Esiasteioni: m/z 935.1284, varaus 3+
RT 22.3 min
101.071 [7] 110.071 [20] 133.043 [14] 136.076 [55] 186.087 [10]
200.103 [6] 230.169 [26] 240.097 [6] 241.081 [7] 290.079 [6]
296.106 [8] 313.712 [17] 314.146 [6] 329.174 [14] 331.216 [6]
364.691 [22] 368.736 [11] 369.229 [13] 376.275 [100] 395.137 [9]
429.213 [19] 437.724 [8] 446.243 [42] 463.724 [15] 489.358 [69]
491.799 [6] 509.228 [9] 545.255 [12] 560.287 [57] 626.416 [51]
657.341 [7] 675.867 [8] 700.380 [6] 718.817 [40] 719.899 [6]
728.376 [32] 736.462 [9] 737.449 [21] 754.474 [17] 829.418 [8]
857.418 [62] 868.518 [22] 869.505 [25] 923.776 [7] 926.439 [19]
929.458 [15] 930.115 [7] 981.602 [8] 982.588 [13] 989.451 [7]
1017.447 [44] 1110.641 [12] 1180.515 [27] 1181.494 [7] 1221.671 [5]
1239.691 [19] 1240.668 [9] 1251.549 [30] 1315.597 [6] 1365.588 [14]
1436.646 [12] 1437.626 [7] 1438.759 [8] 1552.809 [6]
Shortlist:
#1 [TMT6plex]-TDNPAEC[Carbamidomethyl]YANAQEQLN[Deamidated]QHIK[TMT6plex] [90%]
#2 [TMT6plex]-TDNPAEC[Carbamidomethyl]YANAQEQ[Deamidated]LNQHIK[TMT6plex] [5%]
Modified residues: a TMT 6/10/11-plex tag on the N-terminus, carbamidomethylation on C7, deamidation on N16 and a TMT 6/10/11-plex tag on K20 | Mass error: -0.5 ppm | Species: Gallus gallus | Order taken from the database: none
Interpreted peaks for the leading candidate: immonium Q = 101.071; immonium H = 110.071; immonium C(cam) = 133.043; immonium Y = 136.076; int AN = 186.087; int AQ = 200.103; intact tag = 230.169; int EC[Carbamidomethyl] = 290.079; y3^2+ = 313.712; int NAQ = 314.146; b1 = 331.216; y4-NH3^2+ = 369.229; y1 = 376.275; int C[Carbamidomethyl]YA = 395.137; b2 = 446.243; y2 = 489.358; y6^2+ = 491.799; b3 = 560.287; y3 = 626.416; b4 = 657.341; y9-NH3^2+ = 675.867; a5 = 700.380; y10^2+ = 719.899; b5 = 728.376; y4-H2O = 736.462; y4-NH3 = 737.449; y4 = 754.474; a6 = 829.418; b6 = 857.418; y5 = 869.505; precursor-NH3^3+ = 929.458; y6 = 982.588; a7 = 989.451; b7 = 1017.447; y7 = 1110.641; b8 = 1180.515; y8-H2O = 1221.671; y8 = 1239.691; b9 = 1251.549; b10 = 1365.588; b11 = 1436.646; y11 = 1552.809

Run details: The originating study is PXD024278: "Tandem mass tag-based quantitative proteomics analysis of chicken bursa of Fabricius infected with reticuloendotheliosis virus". The sample was obtained from Gallus gallus. Sample details: strain: specific-pathogen-free chicken; material: bursa of Fabricius; fraction: 5. Digestion protease: trypsin. MS/MS on Q Exactive Plus, fragmentation by HCD.